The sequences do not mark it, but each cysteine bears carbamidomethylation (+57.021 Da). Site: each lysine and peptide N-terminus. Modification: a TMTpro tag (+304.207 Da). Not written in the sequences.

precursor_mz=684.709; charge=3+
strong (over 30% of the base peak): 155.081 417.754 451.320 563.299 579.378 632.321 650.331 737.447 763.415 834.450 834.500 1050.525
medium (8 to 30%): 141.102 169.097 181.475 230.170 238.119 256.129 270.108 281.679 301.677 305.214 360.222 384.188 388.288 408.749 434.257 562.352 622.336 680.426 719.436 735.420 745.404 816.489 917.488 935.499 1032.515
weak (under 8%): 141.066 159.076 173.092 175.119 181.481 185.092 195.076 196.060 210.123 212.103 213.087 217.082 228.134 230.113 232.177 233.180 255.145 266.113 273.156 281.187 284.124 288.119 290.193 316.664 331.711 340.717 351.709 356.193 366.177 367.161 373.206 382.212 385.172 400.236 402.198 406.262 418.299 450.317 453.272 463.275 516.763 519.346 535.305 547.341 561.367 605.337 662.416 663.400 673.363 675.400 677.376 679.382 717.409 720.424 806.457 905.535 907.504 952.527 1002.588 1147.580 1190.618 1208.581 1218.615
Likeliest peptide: EESLATDPAPGTQK
ID confidence: secure
Formula: C76[13C]14H148N18[15N]4O31
Explained intensity: 84%
Bonds covered: 13 of 13
Source protein: Isoform 7 of PALM2-AKAP2 fusion protein (Pakap, O54931-7)
Location: 353-366
Taxon: Mus musculus
Measured neutral mass: 2051.105 Da
Stretches of unproven order: none
Assigned peaks:
451.320,y1
579.378,y2
290.193,y2^2
680.426,y3
340.717,y3^2
737.447,y4
834.500,y5
417.754,y5^2
905.535,y6
453.272,y6^2
1002.588,y7
434.257,b1
563.299,b2
650.331,b3
763.415,b4
834.450,b5
935.499,b6
1050.525,b7
1147.580,b8
1218.615,b9
561.367,y2-H2O
562.352,y2-NH3
281.679,y2-NH3^2
662.416,y3-H2O
663.400,y3-NH3
331.711,y3-H2O^2
719.436,y4-H2O
720.424,y4-NH3
360.222,y4-H2O^2
816.489,y5-H2O
408.749,y5-H2O^2
632.321,b3-H2O
917.488,b6-H2O
1032.515,b7-H2O
406.262,a1
535.305,a2
622.336,a3
735.420,a4
806.457,a5
907.504,a6
1190.618,a9
141.066,GT-H2O internal
141.102,PA-CO internal
155.081,PG internal
159.076,GT internal
169.097,PA internal
173.092,AT internal
185.092,DP-CO internal
212.103,TQ-H2O internal
213.087,DP internal
217.082,ES internal
230.113,TQ internal
238.119,PGT-H2O internal
256.129,PGT internal
270.108,ATD-H2O internal
284.124,DPA internal
288.119,ATD internal
373.206,SLAT internal
384.188,PGTQ internal
385.172,ATDP internal
305.214,tag ion

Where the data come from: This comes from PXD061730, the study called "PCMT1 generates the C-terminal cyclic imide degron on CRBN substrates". Species in the dataset: Homo sapiens and Mus musculus. Recorded for this sample: run type: fraction series; material: hippocampus; tmt channels: wild type and Crbn knockout mice (4 each); fraction: 10. The protease here was trypsin. Instrument and fragmentation method: Orbitrap Eclipse, HCD.